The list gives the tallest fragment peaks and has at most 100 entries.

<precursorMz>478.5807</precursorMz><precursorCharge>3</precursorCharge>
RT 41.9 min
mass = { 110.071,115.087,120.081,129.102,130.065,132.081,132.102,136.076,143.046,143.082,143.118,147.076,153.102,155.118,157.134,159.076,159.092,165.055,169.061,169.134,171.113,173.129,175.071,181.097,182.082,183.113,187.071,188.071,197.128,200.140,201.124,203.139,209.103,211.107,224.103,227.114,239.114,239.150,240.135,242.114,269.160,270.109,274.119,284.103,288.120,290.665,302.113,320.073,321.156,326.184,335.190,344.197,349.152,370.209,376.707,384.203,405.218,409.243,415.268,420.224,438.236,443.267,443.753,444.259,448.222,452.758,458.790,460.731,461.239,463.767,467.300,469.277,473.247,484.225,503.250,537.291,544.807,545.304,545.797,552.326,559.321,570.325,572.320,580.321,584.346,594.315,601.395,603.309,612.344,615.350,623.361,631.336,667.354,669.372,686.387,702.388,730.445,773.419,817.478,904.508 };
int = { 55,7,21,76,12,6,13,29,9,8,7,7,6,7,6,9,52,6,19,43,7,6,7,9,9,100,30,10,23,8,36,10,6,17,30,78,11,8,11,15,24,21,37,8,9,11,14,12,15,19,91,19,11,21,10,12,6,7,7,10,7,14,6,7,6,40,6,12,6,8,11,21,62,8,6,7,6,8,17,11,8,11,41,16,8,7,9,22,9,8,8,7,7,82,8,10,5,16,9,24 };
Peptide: EVDWSSEKAKAAL - 99%
Formula: C63H100N16O22; Monoisotopic mass: 1432.7198 Da; Precursor error: +0.3 ppm; Cleavages seen: 7 of 12; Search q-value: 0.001; From protein: SUMO-activating enzyme subunit 1 (SAE1, Q9UBE0); Protein positions: 221-233; Species: Homo sapiens; Order not shown by the fragments: E1-V2, E7-A11
Marked peaks: 132.102 y1 | 159.092 imm(W) | 201.124 a2 | 203.139 y2 | 211.107 b2-H2O | 409.243 y8 2+ | 443.753 y9-H2O 2+ | 452.758 y9 2+ | 545.797 y10 2+ | 603.309 y11 2+ | 730.445 y7 | 817.478 y8 | 904.508 y9
Probable second peptide in the scan: EGTPVFVHA [z=2] - 187.071 b2 | 227.114 y2 | 288.120 b3 | 326.184 y3 | 473.247 y4 | 572.320 y5 | 669.372 y6

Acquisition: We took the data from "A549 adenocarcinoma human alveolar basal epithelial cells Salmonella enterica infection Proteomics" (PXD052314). The study covers Escherichia coli and Homo sapiens. Experimental condition: strain: A549; material: cells. Data were acquired on peptides that had not been treated with a protease. Acquisition details: instrument Orbitrap Exploris 480, fragmentation HCD.